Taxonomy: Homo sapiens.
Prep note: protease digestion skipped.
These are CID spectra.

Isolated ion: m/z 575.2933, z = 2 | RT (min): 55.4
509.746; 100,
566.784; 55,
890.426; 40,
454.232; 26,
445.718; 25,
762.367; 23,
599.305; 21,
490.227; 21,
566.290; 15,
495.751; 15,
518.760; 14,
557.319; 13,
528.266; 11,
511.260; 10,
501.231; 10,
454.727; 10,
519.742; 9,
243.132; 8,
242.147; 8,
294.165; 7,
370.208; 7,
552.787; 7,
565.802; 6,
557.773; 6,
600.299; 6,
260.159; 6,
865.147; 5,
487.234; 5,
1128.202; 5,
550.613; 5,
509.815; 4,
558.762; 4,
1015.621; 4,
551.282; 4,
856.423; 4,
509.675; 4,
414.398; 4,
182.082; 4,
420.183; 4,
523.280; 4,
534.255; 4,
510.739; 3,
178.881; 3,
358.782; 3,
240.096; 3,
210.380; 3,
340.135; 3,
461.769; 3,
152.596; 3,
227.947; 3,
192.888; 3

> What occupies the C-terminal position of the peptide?
L/I, that is, leucine or isoleucine.

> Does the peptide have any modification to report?
No.

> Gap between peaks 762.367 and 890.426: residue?
The gap is 128.059, which matches glutamine (Q), residue mass 128.059.

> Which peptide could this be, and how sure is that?
HRYAAYQQL 0.99

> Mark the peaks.
y(2)-H2O at 242.147 | y(2)-NH3 at 243.132 | y(2) at 260.159 | b(2) at 294.165 | y(3)-H2O at 370.208 | b(7)++ at 445.718 | b(8)-NH3++ at 501.231 | b(8)++ at 509.746 | b(4) at 528.266 | y(4)-NH3 at 534.255 | y(4) at 551.282 | p-H2O++ at 566.290 | p-NH3++ at 566.784 | b(5) at 599.305 | b(6) at 762.367 | y(7) at 856.423 | b(7) at 890.426

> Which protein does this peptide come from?
Sulfiredoxin-1 (SRXN1, Q9BYN0), residues 100 to 108.

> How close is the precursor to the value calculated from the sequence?
The theoretical m/z is 575.2936, which gives an error of -0.6 ppm.

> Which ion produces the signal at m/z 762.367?
m/z 762.367 is due to b(6), that is, the first 6 residues (HRYAAY), charge 1+.

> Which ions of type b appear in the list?
b2, b4, b5, b6, b7 and b8.